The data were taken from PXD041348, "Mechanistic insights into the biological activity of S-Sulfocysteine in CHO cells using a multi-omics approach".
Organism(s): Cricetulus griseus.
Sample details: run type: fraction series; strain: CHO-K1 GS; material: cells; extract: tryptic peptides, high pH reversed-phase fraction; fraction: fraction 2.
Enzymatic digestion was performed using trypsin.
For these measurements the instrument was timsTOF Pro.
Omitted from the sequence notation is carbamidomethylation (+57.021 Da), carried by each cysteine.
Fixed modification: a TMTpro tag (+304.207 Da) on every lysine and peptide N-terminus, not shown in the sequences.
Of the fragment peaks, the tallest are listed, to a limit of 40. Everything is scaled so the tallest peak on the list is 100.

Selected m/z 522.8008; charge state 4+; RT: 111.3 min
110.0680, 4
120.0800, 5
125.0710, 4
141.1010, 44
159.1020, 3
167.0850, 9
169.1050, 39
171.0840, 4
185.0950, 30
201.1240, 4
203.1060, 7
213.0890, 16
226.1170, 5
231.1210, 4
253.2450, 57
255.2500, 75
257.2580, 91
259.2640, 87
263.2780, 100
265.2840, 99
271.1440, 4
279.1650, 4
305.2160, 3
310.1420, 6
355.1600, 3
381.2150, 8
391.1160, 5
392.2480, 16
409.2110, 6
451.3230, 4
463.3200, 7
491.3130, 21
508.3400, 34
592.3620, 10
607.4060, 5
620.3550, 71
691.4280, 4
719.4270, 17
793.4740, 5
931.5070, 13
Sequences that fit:
- SVEVPDPVPAGEVGK | 99%
PTMs: only the fixed ones | Chemical formula: C81[13C]14H156N18[15N]4O29 | Precursor error: -0.9 ppm | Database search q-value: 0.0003 | Source protein: Protein-glutamine gamma-glutamyltransferase 2 (Tgm2, G3GXZ0) | Organism: Cricetulus griseus | Precursor neutral mass: 2087.174 Da
Ions assigned: 620.3550 b3, 508.3400 y2, 491.3130 b2, 719.4270 b4, 392.2480 b1, 931.5070 b6, 592.3620 a3, 463.3200 a2, 310.1420 int PDP, 409.2110 int VPDP, 793.4740 y5, 607.4060 y3, 226.1170 int PAG, 691.4280 a4, 451.3230 y1, 305.2160 cleaved tag, 355.1600 int PAGE